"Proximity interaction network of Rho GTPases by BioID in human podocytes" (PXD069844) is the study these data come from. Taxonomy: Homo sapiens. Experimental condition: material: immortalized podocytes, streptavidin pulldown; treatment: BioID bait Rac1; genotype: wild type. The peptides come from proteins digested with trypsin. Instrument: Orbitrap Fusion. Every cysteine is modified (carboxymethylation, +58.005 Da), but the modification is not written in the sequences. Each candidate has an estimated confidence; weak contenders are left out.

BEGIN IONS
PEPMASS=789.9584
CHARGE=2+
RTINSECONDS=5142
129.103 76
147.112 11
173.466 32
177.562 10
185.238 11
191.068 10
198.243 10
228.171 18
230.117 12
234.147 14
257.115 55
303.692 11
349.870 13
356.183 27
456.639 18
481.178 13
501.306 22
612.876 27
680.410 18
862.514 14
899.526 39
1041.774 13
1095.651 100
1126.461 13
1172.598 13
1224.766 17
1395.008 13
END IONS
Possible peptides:
1. [Formyl]-EVVKPVPITSPAVSK: strong, 85%
Calculated mass: 1577.9029 Da
Share of listed intensity explained: 60%
Cleavages seen: 7 of 14
Source protein: PDZ and LIM domain protein 5 (PDLIM5, Q96HC4)
Organism: Homo sapiens
Measured neutral mass: 1577.902 Da
Order taken from the database: E1-V2, P5-V6, P7-S10, P11-V13
Peak labels:
1095.651 → y11
129.103 → y1-H2O
257.115 → b2
899.526 → y9
356.183 → b3
501.306 → y5
228.171 → int(VK)
680.410 → b6
234.147 → y2
147.112 → y1